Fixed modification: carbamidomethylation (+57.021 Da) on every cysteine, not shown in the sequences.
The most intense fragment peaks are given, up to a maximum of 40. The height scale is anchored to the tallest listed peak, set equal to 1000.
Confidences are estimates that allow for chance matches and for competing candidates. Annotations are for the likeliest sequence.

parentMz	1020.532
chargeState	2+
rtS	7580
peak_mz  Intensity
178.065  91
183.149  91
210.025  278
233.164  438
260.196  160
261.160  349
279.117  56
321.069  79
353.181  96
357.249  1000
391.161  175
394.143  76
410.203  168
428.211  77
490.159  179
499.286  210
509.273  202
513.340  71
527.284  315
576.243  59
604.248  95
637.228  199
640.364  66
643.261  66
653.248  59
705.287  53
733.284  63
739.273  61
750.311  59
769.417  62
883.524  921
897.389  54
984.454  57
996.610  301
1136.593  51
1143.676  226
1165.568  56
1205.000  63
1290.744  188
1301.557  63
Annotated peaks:
260.196	y2+ +LK
357.249	y3+ +P
513.340	y5+ +GV
883.524	y9+
996.610	y10+ +L
1143.676	y11+ +F
1290.744	y12+ +F
261.160	b2+ +IF
750.311	b6+
604.248	b5-NH3+
733.284	b6-NH3+
233.164	a2+
279.117	int FM
391.161	int NEF
394.143	int FMD
428.211	int PTATG
490.159	int MDNE
527.284	int PTATGV
Peptide call: IFMDNEFFLPTATGVPLK (confidence 0.90)
Chemical formula: C97H146N20O26S
Theoretical neutral mass: 2039.0438 Da
Explained intensity: 68%
Backbone bonds with an ion: 8 of 17
Source protein: Apolipoprotein B-100 isoform X1 (apobb.1, A0A1S3M8X5)
Taxon: Salmo salar
Specificity: one end was not made by the enzyme

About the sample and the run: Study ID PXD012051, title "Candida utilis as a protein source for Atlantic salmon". Species: Salmo salar. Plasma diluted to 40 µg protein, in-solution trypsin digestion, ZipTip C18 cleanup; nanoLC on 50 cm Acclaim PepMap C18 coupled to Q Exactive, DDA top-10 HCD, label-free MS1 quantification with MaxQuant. Conditions of this sample: material: blood plasma. The peptides result from digestion with trypsin. The mass spectrometer used for acquisition was Q Exactive.